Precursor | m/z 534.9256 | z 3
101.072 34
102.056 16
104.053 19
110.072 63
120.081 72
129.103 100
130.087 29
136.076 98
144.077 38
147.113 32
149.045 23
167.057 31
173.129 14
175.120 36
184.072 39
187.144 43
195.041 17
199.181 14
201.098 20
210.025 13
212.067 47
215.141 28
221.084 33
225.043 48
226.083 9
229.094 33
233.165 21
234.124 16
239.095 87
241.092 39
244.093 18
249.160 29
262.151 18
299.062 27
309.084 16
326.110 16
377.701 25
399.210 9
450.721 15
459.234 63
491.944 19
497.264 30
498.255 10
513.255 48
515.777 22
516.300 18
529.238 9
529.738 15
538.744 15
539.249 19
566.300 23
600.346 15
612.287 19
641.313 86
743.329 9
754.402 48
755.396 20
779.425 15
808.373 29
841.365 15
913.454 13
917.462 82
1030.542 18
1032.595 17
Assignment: NNNETIYIQNHSR
Estimated confidence: 0.99
Modifications: none | Chemical formula: C66H103N23O24 | Calculated mass: 1601.7546 Da | Precursor mass error: +0.2 ppm | Share of listed intensity explained: 42% | Cleavages seen: 10 of 12 | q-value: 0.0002 | Organism: Plasmodium falciparum | Neutral mass: 1601.755 Da
Ion assignments: y_1 at 175.120 | y_2 at 262.151 | y_3 at 399.210 | y_4 at 513.255 | y_5 at 641.313 | y_6 at 754.402 | y_6 2+ at 377.701 | y_7 at 917.462 | y_7 2+ at 459.234 | y_8 at 1030.542 | y_8 2+ at 515.777 | y_9 2+ at 566.300 | b_2 at 229.094 | y_7-NH3 2+ at 450.721 | b_2-NH3 at 212.067 | b_3-NH3 at 326.110 | a_2 at 201.098 | imm Q at 101.072 | imm E at 102.056 | imm H at 110.072 | imm Y at 136.076

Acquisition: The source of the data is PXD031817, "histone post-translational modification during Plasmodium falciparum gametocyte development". The material is from Plasmodium falciparum 3D7. The sample: strain: 3D7; material: gametocytes; extract: acid-extracted histones, in-gel digest. Enzyme: trypsin. The spectra were recorded on Q Exactive Plus.